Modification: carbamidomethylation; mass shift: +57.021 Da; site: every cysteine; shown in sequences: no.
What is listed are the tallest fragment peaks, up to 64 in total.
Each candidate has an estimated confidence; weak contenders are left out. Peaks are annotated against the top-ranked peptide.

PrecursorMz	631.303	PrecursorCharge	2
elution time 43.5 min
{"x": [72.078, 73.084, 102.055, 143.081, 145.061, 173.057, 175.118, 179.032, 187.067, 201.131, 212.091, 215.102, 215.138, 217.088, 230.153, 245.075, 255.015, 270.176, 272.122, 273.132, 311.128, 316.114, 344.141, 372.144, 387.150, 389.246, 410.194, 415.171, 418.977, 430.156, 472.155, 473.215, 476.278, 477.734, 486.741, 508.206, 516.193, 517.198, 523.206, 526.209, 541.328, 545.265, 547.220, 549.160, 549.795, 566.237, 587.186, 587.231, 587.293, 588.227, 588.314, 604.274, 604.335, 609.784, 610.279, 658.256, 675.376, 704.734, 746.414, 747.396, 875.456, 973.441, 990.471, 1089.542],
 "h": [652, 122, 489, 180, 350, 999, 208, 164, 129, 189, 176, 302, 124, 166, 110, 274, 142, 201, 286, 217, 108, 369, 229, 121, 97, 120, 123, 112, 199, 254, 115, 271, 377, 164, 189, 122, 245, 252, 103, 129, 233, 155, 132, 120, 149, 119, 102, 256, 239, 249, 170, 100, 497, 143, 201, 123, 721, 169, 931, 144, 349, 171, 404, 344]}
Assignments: y1 at 175.118; y3 at 389.246; y4 at 476.278; y5 at 604.335; y6 at 675.376; y7 at 746.414; y8 at 875.456; y9 at 990.471; y10 at 1089.542; b1 at 173.057; b2 at 272.122; b3 at 387.150; b4 at 516.193; b5 at 587.231; b6 at 658.256; y9-NH3 at 973.441; y9-H2O²⁺ at 486.741; a1 at 145.061; int. AA at 143.081; int. VD at 215.102; int. TL at 215.138; int. DE at 245.075; int. DEA at 316.114; int. VDE at 344.141; imm(V) at 72.078; imm(E) at 102.055
Top candidate: [+43.0058]-EVDEAAQSTLR (90%)
Modified residues: carbamylation on the N-terminus
Chemical formula: C50H84N16O22
Cleavages seen: 9 of 10
Organism: Haloferax mediterranei
Precursor neutral mass: 1260.591 Da

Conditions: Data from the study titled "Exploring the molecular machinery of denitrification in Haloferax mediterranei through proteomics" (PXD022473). The material is from Haloferax mediterranei ATCC 33500. Conditions of this sample: strain: R-4 (ATCC 33500); material: membrane fraction (detergent micelles); genotype: wild type; treatment: anaerobic with 50 mM nitrate (denitrifying); time: 6 days anaerobic incubation; medium: 20% salt water with 0.5% yeast extract; extract: Triton X-100 solubilised membrane proteins; method: reversed-phase peptide LC, positive ESI QTOF, Auto MS/MS. Proteins were proteolysed with trypsin. The data were collected using CID fragmentation.